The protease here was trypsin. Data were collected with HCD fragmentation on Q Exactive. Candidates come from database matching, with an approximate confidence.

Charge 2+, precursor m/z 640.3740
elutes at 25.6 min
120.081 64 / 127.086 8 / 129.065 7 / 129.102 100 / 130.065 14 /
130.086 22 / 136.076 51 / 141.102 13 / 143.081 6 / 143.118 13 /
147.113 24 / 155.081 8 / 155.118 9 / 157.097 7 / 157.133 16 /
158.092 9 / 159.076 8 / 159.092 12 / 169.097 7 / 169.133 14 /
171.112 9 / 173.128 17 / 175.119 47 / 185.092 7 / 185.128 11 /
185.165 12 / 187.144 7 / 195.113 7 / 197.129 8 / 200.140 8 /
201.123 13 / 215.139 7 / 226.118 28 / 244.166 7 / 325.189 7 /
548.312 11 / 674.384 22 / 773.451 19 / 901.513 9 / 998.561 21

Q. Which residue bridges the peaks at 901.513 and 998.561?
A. The residue mass of proline (P) is 97.053, which matches the gap of 97.048.

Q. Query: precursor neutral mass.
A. Applying (m/z − 1.00728) × 2 yields 1278.733 Da.

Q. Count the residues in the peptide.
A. Its length is 12 residues.

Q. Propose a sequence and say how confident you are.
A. IAPPQVSAEVLR, probability 99%

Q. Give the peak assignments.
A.
175.12,y1+
674.38,y6+
998.56,y9+
773.45,y7+
157.13,a2+
185.13,b2+
548.31,y10++
901.51,y8+
158.09,y1-NH3+
325.19,int(PQV)

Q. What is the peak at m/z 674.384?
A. Ion y6+ is the peak at m/z 674.384: the last 6 residues (SAEVLR), charge 1+.

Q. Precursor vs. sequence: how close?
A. Against the calculated m/z of 640.3721, the error is +3.0 ppm.

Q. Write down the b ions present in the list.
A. b2.

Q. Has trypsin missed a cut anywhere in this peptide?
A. The peptide contains none.